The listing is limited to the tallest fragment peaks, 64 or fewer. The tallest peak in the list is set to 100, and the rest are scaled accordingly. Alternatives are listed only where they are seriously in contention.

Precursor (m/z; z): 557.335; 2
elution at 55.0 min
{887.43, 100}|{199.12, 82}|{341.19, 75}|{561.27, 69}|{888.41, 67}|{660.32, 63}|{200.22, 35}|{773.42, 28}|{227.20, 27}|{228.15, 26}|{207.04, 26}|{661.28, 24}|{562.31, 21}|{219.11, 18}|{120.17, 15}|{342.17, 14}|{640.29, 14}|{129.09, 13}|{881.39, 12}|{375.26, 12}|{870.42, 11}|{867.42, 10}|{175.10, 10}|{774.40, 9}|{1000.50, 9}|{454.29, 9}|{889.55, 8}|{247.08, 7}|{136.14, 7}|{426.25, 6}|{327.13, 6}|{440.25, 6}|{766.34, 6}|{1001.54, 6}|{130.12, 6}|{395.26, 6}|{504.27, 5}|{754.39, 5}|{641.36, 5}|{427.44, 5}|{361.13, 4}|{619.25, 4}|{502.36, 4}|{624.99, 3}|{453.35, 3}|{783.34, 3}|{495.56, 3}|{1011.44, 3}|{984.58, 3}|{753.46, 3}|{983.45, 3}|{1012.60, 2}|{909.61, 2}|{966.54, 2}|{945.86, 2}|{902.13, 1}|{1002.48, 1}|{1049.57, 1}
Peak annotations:
y1 +R	175.10
y3 +SL	375.26
y4 +E	504.27
y5 +G	561.27
y6 +V	660.32
y7 +L	773.42
y8 +N	887.43
y9 +I	1000.50
b2 +II	227.20
b3 +N	341.19
b4 +L	454.29
y8-NH3	870.42
y9-NH3	983.45
a2	199.12
a4	426.25
y5 iso1	562.31
y6 iso1	661.28
y7 iso1	774.40
y8 iso1	888.41
y9 iso1	1001.54
Top hit: IINLVGESLR
Reliability: 99%
Next best: none found
Mods: none
Elemental formula: C49H88N14O15
Monoisotopic mass: 1112.6554 Da
Matched intensity: 68%
Bonds covered: 8 of 9
Observed mass: 1112.655 Da

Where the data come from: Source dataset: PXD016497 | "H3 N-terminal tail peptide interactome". Species of origin: Xenopus laevis. Sample conditions: material: egg extract; extract: biotinylated H3.3 N-terminal tail peptide pull-down, streptavidin beads. Proteolysis: trypsin. Measured on Orbitrap Fusion (HCD). Fragments were measured at unit resolution, so match them within 0.5 m/z.